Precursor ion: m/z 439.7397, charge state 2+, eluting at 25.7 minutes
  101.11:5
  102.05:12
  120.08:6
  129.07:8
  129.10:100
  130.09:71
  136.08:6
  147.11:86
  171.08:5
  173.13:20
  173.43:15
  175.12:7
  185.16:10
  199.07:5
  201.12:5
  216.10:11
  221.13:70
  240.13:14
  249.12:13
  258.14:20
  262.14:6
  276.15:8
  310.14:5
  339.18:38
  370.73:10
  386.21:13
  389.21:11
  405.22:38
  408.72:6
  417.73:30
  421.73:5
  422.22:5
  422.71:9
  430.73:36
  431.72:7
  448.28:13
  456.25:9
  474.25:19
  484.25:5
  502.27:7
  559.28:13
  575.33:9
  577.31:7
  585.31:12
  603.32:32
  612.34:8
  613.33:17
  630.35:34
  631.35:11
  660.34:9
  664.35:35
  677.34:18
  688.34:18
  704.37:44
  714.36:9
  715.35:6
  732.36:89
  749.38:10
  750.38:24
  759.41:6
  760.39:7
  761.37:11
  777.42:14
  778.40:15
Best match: TFRPTEK (99%)
Elemental formula: C39H63N11O12; Monoisotopic mass: 877.4658 Da; Intensity explained: 65%; Bonds covered: 5 of 6; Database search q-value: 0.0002; Measured neutral mass: 877.465 Da; Stretches of unproven order: P4-T5
Ion assignments: 101.11: immonium K | 102.05: immonium E | 120.08: immonium F | 129.10: y1-H2O | 130.09: y1-NH3 | 147.11: y1 | 221.13: a2 | 249.12: b2 | 258.14: y2-H2O | 276.15: y2 | 389.21: y6²⁺ | 405.22: b3 | 430.73: precursor-H2O²⁺ | 456.25: y4-H2O | 474.25: y4 | 484.25: RPTE internal | 575.33: a5 | 585.31: b5-H2O | 603.32: b5 | 612.34: y5-H2O | 613.33: y5-NH3 | 630.35: y5 | 704.37: a6 | 714.36: b6-H2O | 732.36: b6 | 759.41: y6-H2O | 760.39: y6-NH3 | 777.42: y6

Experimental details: Recorded for this sample: material: cell lysate; treatment: vehicle (DMSO); time: 4 h. Cleavage enzyme: trypsin. The instrument was Orbitrap Fusion.